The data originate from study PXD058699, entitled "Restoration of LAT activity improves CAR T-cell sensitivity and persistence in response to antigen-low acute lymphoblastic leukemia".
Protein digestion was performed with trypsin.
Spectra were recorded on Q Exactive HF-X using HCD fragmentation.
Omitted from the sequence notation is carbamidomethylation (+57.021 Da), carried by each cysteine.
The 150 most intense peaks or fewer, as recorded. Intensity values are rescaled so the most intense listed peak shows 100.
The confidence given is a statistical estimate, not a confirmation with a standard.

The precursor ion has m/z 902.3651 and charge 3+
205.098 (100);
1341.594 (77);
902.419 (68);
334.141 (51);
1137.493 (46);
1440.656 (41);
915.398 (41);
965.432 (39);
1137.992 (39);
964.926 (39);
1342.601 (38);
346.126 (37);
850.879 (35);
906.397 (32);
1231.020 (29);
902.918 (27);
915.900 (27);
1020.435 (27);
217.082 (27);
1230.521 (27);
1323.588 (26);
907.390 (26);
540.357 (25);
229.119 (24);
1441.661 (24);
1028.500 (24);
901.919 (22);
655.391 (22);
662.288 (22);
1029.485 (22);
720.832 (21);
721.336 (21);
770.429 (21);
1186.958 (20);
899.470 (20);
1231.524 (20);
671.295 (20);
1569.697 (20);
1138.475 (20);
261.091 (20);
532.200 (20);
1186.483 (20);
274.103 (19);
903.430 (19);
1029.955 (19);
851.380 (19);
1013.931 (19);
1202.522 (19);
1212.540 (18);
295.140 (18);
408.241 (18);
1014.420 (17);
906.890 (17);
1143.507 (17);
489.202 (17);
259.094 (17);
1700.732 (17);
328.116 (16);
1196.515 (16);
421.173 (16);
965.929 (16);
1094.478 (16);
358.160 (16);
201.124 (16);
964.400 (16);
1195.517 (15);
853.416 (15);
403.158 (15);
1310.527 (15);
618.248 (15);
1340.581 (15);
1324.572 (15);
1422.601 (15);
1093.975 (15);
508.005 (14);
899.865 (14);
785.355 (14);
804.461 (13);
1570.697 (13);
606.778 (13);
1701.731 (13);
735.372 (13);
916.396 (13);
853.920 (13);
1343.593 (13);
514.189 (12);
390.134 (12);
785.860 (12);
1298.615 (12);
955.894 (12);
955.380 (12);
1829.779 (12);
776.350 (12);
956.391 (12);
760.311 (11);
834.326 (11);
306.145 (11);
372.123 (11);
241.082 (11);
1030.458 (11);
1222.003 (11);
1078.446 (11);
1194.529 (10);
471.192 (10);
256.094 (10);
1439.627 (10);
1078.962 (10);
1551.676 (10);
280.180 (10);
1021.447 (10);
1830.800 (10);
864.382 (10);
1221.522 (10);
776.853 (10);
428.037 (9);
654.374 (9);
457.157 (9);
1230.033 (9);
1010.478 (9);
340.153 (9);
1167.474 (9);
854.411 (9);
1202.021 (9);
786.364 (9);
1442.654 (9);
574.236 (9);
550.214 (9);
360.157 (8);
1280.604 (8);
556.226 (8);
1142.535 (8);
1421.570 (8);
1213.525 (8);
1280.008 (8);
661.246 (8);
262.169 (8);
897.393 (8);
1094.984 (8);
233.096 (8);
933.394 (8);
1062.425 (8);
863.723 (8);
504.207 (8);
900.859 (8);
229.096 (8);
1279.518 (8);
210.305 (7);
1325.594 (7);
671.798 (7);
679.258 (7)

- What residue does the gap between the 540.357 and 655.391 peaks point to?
  The step is 115.034; aspartate (D) has residue mass 115.027 and matches it.

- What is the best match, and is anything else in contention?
  FGESEEVEMEVES(ph)DEEDDK(+4)QEK(+4) (confidence 0.99)

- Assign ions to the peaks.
  int EV-CO 201.124, b2 205.098, int ES 217.082, int EV 229.119, int EM-CO 233.096, int EE-H2O 241.082, int GES-H2O 256.094, int EE 259.094, int EM 261.091, y2-H2O 262.169, int GES 274.103, y2 280.180, a3 306.145, int ESE-H2O 328.116, b3 334.141, int EEV-H2O 340.153, int ESE 346.126, int EEV 358.160, int VEM 360.157, int EME-H2O 372.123, int EME 390.134, b4-H2O 403.158, y3 408.241, b4 421.173, int EVEM 489.202, b5-H2O 532.200, y4 540.357, b5 550.214, y10-H3PO4 2+ 606.778, y5 655.391, b6-H2O 661.246, y11-H3PO4 2+ 671.295, y11-H3PO4 2+ isotope 671.798, b6 679.258, y12-H3PO4 2+ 720.832, y12-H3PO4 2+ isotope 721.336, b7-H2O 760.311, y6 770.429, y13-H3PO4 2+ 785.355, y13-H3PO4 2+ isotope 785.860, y13-H3PO4 2+ 2nd isotope 786.364, y14-H3PO4 2+ 850.879, y14-H3PO4 2+ isotope 851.380, y7 899.470, y14 2+ 899.865, y15-H3PO4 2+ 915.398, y15-H3PO4 2+ isotope 915.900, y15-H3PO4 2+ 2nd isotope 916.396, y15-H2O 2+ 955.380, y15 2+ 964.400, y16-H3PO4 2+ 964.926, y16-H3PO4 2+ isotope 965.432, y16-H3PO4 2+ 2nd isotope 965.929, y8-H2O 1010.478, y16 2+ 1013.931, y8 1028.500, y17 2+ 1078.446, y18-H3PO4 2+ 1093.975, y18-H3PO4 2+ isotope 1094.478, y18-H3PO4 2+ 2nd isotope 1094.984, y19-H3PO4 2+ 1137.493, y19-H3PO4 2+ isotope 1137.992, y9 1143.507, b10 1167.474, y19 2+ 1186.483, y20-H3PO4 2+ 1202.021, y20-H3PO4 2+ isotope 1202.522, y10-H3PO4 1212.540, y21-H3PO4 2+ 1230.521, y21-H3PO4 2+ isotope 1231.020, y21-H3PO4 2+ 2nd isotope 1231.524, y21 2+ 1279.518, y21 2+ isotope 1280.008, y10 1310.527, y11-H3PO4 1341.594, y11-H3PO4 isotope 1342.601, y11-H3PO4 2nd isotope 1343.593, y11-H2O 1421.570, y12-H3PO4 1440.656, y12-H3PO4 isotope 1441.661, y12-H3PO4 2nd isotope 1442.654, y13-H3PO4 1569.697, y13-H3PO4 isotope 1570.697, y14-H3PO4 1700.732, y14-H3PO4 isotope 1701.731, y15-H3PO4 1829.779

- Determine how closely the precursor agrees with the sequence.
  theoretical_mz=902.3643; error=+0.9 ppm.